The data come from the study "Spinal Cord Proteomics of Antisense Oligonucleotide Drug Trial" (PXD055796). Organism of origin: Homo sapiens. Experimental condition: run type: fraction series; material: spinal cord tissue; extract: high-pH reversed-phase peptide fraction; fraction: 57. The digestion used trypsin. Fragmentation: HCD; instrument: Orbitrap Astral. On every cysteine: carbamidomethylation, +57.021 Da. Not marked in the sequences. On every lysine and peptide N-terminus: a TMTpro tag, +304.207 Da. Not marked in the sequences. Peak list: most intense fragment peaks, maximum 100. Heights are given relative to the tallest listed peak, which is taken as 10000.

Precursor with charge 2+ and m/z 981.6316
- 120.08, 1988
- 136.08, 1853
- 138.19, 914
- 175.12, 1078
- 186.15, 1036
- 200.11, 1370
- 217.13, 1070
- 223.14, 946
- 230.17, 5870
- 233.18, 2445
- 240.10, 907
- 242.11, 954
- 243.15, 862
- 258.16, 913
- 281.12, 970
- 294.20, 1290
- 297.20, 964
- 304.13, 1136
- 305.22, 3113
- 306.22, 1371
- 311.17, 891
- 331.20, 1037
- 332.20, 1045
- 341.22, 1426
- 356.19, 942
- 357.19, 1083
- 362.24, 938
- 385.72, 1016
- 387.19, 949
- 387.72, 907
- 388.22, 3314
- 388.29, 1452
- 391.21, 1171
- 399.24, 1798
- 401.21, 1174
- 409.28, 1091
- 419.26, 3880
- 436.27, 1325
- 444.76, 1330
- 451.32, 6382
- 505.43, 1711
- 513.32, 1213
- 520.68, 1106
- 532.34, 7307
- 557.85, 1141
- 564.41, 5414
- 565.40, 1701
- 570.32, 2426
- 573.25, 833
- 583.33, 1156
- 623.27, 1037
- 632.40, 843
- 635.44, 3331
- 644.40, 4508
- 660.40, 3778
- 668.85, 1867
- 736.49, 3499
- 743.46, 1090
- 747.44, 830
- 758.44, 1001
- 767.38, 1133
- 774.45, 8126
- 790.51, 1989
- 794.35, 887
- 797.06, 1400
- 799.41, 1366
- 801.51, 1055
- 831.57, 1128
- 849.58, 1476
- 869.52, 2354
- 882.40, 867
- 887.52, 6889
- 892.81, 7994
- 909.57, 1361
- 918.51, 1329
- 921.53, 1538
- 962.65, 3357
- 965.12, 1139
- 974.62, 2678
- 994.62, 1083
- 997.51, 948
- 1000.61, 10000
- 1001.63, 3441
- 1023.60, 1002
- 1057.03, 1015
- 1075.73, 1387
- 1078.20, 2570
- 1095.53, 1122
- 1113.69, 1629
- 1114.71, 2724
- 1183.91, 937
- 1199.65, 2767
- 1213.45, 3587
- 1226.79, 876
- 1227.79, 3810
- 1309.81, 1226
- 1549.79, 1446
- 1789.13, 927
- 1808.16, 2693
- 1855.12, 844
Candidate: NLQNLLILTAIK (high, 99%)
Modified residues: only the fixed ones; Elemental formula: C78[13C]14H162N18[15N]4O23; Error: -2.4 ppm; Explained intensity: 37%; Bonds covered: 11 of 11
Assignments:
y1: 451.32
y2: 564.41
y3: 635.44
y4: 736.49
y5: 849.58
y6: 962.65
y7: 1075.73
b1: 419.26
b2: 532.34
b3: 660.40
b4: 774.45
b5: 887.52
b6: 1000.61
b7: 1113.69
b8: 1226.79
y5-H2O: 831.57
b5-H2O: 869.52
b9-H2O: 1309.81
a3: 632.40
int NLL: 341.22
int LQN: 356.19